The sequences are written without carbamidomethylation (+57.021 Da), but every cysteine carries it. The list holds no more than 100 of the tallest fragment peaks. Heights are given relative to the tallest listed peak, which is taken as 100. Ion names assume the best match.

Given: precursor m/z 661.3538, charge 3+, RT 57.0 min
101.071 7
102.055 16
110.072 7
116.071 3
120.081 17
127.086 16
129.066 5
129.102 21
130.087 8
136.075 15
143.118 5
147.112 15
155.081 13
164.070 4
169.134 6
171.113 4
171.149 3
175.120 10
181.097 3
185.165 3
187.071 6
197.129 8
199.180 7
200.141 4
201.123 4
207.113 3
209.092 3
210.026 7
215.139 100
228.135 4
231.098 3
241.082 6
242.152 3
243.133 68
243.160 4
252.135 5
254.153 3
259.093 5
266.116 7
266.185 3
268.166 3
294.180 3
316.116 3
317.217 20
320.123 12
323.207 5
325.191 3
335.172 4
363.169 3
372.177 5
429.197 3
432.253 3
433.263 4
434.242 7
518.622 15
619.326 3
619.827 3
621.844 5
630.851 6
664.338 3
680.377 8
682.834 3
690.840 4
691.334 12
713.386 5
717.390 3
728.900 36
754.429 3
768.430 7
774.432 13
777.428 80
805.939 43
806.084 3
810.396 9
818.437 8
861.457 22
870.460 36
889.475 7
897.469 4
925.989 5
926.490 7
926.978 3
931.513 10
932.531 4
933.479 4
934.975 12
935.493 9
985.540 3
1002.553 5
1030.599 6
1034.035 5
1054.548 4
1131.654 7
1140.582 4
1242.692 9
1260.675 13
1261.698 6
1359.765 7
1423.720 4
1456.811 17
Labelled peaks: 102.055 = immonium E | 127.086 = internal GP-CO | 129.102 = y1-H2O | 130.087 = y1-NH3 | 143.118 = internal GL-CO | 147.112 = y1 | 155.081 = internal GP | 169.134 = internal PV-CO | 171.113 = internal GL | 187.071 = internal EG | 197.129 = internal PV | 201.123 = internal TV | 215.139 = a2 | 231.098 = internal T[Formyl]T | 241.082 = internal EE-H2O | 243.133 = b2 | 252.135 = internal GPP | 259.093 = internal EE | 294.180 = internal PPV | 316.116 = internal EEG | 317.217 = y3 | 372.177 = b3 | 429.197 = b4 | 432.253 = y4 | 621.844 = y11-H2O^2 | 630.851 = y11^2 | 680.377 = y12^2 | 717.390 = y6 | 728.900 = y13^2 | 768.430 = y14-H2O^2 | 777.428 = y14^2 | 805.939 = y15^2 | 818.437 = y7 | 861.457 = y16-H2O^2 | 870.460 = y16^2 | 925.989 = y17-H2O^2 | 926.490 = y17-H2O^2 13C | 926.978 = y17-H2O^2 13C2 | 931.513 = y8 | 932.531 = y8 13C | 934.975 = y17^2 | 935.493 = y17^2 13C | 1030.599 = y9 | 1131.654 = y10 | 1260.675 = y11 | 1261.698 = y11 13C | 1359.765 = y12 | 1456.811 = y13
Suggested sequence: LEEGPPVT[Formyl]TVLTREDGLK, fair; LEEGPPVTT[Formyl]VLTREDGLK, speculative
The site of the modification is ambiguous.

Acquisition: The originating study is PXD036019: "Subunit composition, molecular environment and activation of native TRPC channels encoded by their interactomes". Species listed for the study: Mus musculus and Rattus norvegicus. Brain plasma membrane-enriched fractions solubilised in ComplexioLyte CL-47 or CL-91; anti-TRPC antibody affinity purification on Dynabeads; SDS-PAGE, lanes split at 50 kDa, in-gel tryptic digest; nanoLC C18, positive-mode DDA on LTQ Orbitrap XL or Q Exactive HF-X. Sample conditions: material: brain plasma membrane-enriched fraction; genotype: TRPC1 knockout; treatment: affinity purification with anti-TRPC1 antibodies (1A+1B); extract: solubilised in ComplexioLyte CL-91. Digest: trypsin.